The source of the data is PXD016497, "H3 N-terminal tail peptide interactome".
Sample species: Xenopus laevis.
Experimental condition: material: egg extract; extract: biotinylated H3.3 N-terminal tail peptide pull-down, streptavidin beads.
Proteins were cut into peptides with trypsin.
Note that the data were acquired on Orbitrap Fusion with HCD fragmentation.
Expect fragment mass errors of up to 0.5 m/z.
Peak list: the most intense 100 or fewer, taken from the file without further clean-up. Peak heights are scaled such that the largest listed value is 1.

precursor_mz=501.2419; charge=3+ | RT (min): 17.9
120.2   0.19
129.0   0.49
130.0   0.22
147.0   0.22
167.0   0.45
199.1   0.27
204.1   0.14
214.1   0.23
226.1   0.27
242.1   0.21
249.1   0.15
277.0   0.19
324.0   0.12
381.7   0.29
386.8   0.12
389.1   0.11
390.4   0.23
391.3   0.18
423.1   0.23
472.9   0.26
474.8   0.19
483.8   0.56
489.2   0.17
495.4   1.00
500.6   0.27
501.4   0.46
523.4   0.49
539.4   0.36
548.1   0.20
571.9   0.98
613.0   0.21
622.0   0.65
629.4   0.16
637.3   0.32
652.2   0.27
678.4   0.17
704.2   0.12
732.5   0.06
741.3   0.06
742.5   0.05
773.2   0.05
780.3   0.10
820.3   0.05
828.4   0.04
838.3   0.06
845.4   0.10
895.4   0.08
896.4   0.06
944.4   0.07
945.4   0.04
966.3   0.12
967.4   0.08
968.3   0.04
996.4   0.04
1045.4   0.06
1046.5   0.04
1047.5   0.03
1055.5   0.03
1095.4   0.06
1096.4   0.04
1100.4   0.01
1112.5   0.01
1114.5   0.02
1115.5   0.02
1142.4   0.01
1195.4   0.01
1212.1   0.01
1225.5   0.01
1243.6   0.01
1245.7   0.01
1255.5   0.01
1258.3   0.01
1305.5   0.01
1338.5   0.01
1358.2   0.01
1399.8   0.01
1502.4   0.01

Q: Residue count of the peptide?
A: It contains 12 residues.

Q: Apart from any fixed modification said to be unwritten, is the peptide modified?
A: No reportable modification.

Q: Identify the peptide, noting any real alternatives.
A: QMFEADKDRFSK
Reliability: 99%

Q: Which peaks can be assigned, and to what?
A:
immonium F 120.2
y1-18 129.0
y1 147.0
b3(2+) 204.1
b2-18 242.1
y6-18(2+) 381.7
b3-18 389.1
y8(2+) 483.8
precursor-18(3+) 495.4
y9-18(2+) 539.4
y9(2+) 548.1
y10-18(2+) 613.0
y10(2+) 622.0
y5 652.2
b11(2+) or y11-18(2+) 678.4
b6-18 704.2
y6 780.3
y7 895.4
y7 13C 896.4
y8 966.3
y8 13C 967.4
y9 1095.4
y9 13C 1096.4

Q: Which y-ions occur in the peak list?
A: y1, y5, y6, y7, y8, y9 and y10.

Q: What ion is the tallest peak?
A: The peak at m/z 495.4 is precursor-18(3+): the whole peptide after loss of water.

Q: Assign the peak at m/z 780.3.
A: What appears at m/z 780.3 is y6, namely the last 6 residues (KDRFSK), charge 1+.

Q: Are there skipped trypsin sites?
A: Missed sites: 2, after K7 and R9.